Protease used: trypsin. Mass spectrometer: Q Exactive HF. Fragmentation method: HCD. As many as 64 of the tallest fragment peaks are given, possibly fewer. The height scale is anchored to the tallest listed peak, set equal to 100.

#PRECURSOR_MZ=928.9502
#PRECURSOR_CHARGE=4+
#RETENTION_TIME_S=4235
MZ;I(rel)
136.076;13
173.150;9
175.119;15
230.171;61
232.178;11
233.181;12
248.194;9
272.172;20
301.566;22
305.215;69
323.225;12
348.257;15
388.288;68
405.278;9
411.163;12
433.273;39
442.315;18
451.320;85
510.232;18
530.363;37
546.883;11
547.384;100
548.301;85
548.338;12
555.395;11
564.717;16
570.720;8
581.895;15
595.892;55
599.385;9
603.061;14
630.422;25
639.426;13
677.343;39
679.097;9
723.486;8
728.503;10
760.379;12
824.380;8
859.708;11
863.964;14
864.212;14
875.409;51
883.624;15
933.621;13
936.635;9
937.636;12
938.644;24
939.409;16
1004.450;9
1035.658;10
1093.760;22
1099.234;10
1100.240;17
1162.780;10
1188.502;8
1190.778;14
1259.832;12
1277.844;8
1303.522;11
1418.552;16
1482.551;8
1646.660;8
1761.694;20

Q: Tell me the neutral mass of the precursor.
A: The m/z less the proton mass (1.00728), all multiplied by 4, is 3711.772 Da.

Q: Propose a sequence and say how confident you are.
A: [TMTpro]-QDEM[Oxidation]DES[Phospho]DDDLDDK[TMTpro]PS[Phospho]PIK[TMTpro]K[TMTpro] (99%)

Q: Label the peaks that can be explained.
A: 547.38: y4 2+ | 451.32: y1 | 548.30: b2 | 305.22: cleaved tag | 875.41: b5-CH4SO | 433.27: b1 | 677.34: b3 | 630.42: y6-H3PO4 2+ | 1093.76: y4 | 442.32: y2 2+ | 939.41: b5 | 883.62: y2 | 581.90: y5-H3PO4 2+ | 760.38: b4-CH4SO | 1259.83: y6-H3PO4 | 1162.78: y5-H3PO4 | 1004.45: b6-CH4SO | 405.28: a1 | 824.38: b4 | 1482.55: b10-H3PO4

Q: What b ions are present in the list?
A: b1, b2, b3, b4 and b5.

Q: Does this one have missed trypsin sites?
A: After K19; 1 in total.